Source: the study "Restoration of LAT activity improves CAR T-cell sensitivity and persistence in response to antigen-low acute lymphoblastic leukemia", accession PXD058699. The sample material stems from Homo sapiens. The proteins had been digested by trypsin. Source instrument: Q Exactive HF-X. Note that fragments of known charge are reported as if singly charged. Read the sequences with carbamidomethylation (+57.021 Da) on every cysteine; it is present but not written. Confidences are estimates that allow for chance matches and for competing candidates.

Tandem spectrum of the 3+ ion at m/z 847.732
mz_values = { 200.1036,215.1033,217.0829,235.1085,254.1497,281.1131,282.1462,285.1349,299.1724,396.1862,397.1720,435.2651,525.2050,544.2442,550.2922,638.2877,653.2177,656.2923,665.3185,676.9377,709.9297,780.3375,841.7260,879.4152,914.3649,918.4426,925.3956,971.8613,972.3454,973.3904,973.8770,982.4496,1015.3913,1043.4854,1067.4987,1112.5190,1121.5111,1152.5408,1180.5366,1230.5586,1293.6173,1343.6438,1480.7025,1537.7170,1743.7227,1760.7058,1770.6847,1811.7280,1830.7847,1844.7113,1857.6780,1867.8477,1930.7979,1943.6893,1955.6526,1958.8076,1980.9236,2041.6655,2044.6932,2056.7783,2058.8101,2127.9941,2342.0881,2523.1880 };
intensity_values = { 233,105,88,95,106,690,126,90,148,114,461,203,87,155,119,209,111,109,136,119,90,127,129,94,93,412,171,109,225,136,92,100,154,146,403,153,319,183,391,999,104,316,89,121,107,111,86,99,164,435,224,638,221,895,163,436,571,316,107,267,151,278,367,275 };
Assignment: QAVDFLSNEGHIYSTVDDDHFK[Label:2H(4)]
Assignment confidence: 0.99
Mods: a SILAC label on K22 | Calculated monoisotopic mass: 2540.1758 Da | Bond coverage: 14 of 21 | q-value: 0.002 | From protein: Replication protein A 32 kDa subunit (RPA2, P15927) | Protein positions: 244-265 | Measured neutral mass: 2540.174 Da
Fragment matches:
200.10 b2
215.10 VD internal
282.15 b3-NH3
285.13 HF internal
299.17 b3
396.19 b4-H2O
397.17 b4-NH3
435.27 y3
544.24 b5-NH3
550.29 y4
665.32 y5
841.73 prec-H2O³⁺
879.42 y7
982.45 y17-NH3²⁺
1043.49 b10-H2O
1067.50 y9
1180.54 b11-H2O
1230.56 y10
1293.62 b12-H2O
1343.64 y11
1480.70 y12
1537.72 y13
1867.85 y16
1980.92 y17
2127.99 y18
2342.09 y20